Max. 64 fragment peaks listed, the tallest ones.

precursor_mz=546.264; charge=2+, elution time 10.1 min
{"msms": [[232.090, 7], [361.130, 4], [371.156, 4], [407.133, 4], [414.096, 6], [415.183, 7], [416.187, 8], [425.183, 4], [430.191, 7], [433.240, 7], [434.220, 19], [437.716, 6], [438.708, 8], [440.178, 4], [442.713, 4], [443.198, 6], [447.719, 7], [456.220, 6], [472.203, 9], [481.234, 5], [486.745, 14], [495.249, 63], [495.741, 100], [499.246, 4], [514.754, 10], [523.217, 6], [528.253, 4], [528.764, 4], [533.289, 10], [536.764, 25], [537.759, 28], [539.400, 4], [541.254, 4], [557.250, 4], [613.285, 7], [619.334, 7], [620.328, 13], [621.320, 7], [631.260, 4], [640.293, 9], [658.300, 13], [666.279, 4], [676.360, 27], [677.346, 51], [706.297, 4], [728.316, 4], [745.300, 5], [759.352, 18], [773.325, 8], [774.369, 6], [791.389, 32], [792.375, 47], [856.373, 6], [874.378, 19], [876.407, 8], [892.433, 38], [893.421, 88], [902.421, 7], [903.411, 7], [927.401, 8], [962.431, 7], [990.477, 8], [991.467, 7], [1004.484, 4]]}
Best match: TPTDGSVTN[Deamidated]AK
How sure: 0.98
Could also be: none found
PTMs: deamidation on N9 | Elemental formula: C44H74N12O20 | Monoisotopic mass: 1090.5142 Da | Cleavages seen: 9 of 10 | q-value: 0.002 | Protein: Minor tail protein gp31 C-terminal domain-containing protein (4, Q9B0B7)
Ions assigned: internal PTDG 371.156; b4 415.183; b5 472.203; y10++ 495.741; y5 533.289; y6 620.328; b7-H2O 640.293; b7 658.300; y7 677.346; b8 759.352; y8-H2O 774.369; y8 792.375; b9-H2O 856.373; b9 874.378; y9 893.421; b10-H2O 927.401; y10 990.477

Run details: organism=Mycobacterium phage Bxb1. Sample details: material: purified phage particles; extract: SDS lysate, S-trap tryptic digest. The digesting enzyme was trypsin. Mass spectrometer: timsTOF Pro 2.